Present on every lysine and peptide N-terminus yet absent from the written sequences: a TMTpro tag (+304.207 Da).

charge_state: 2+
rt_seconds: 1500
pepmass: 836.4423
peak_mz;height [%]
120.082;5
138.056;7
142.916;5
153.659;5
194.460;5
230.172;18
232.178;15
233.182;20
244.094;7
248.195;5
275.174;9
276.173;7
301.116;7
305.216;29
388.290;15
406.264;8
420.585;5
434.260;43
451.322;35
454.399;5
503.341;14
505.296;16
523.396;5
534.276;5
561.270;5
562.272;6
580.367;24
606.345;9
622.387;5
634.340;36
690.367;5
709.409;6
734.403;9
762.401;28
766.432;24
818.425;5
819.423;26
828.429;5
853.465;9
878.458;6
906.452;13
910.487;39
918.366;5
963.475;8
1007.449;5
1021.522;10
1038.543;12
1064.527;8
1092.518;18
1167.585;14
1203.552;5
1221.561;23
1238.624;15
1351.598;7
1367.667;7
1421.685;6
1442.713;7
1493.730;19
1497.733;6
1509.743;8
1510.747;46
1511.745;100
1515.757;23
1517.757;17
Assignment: EAEQGSGEEK (99%)
Elemental formula: C57[13C]14H116N14[15N]4O27 | Matched intensity: 51% | Cleavages seen: 9 of 9 | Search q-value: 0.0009 | Observed mass: 1670.870 Da
Peak assignments: 451.32 y1+ +K, 580.37 y2+ +E, 709.41 y3+ +E, 766.43 y4+ +G, 853.47 y5+ +S, 910.49 y6+ +G, 1038.54 y7+ +Q, 1167.59 y8+ +E, 1238.62 y9+ +A, 434.26 b1+ +E, 505.30 b2+ +A, 634.34 b3+ +E, 762.40 b4+ +Q, 819.42 b5+ +G, 906.45 b6+ +S, 963.48 b7+ +G, 1092.52 b8+ +E, 1221.56 b9+ +E, 1021.52 y7-NH3+, 1203.55 b9-H2O+, 406.26 a1+, 606.35 a3+, 734.40 a4+, 878.46 a6+, 1064.53 a8+, 305.22 intact tag

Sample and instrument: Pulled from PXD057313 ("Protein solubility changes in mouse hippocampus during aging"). Organism: Mus musculus. Sample details: run type: fraction series; material: hippocampus; fraction: 12. Proteins were proteolysed with trypsin. Instrument: Orbitrap Exploris 480; fragmentation: HCD.